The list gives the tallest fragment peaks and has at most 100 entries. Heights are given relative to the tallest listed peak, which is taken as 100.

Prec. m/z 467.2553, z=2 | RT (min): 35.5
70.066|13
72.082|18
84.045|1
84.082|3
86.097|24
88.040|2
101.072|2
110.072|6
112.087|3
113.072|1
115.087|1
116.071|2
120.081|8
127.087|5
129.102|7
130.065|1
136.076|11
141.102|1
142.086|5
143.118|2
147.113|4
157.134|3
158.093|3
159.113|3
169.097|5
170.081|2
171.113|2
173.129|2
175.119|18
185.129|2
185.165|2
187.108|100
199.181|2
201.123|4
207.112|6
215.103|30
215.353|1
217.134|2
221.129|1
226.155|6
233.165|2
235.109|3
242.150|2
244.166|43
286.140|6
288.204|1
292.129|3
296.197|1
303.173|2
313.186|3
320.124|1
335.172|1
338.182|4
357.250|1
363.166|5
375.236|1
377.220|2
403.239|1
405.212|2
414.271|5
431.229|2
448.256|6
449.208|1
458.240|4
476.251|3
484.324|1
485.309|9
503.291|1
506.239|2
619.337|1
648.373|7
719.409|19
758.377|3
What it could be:
- DVAYAGLPK [99%]
Mods: none
Matched intensity: 73%
Bonds covered: 7 of 8
From protein: Adenylate cyclase (FRAAL6555, Q0RBK6)
Protein positions: 631-639
Measured neutral mass: 932.496 Da
Residues whose order the peaks leave open: D1-V2
Assigned peaks: {"a2": 187.108, "y2": 244.166, "b2": 215.103, "imm(L/I)": 86.097, "y7": 719.409, "imm(V)": 72.082, "imm(P)": 70.066, "imm(Y)": 136.076, "y5": 485.309, "y1-H2O": 129.102, "y6": 648.373, "y2-H2O": 226.155, "internal AY-CO": 207.112, "b3": 286.140, "internal AYAG": 363.166, "y4": 414.271, "y1": 147.113, "internal AY": 235.109, "internal YAG": 292.129, "imm(K-NH3)": 84.082, "a1": 88.040, "internal VA-CO": 143.118, "internal VA": 171.113, "internal VAYA": 405.212, "internal AGL": 242.150, "b4": 449.208, "y3": 357.250}

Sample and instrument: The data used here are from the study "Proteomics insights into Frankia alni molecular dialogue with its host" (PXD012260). The biological material was derived from Frankia alni ACN14a. Conditions of this sample: strain: ACN14a. The protein sample was treated with trypsin for digestion. Instrument = Q Exactive.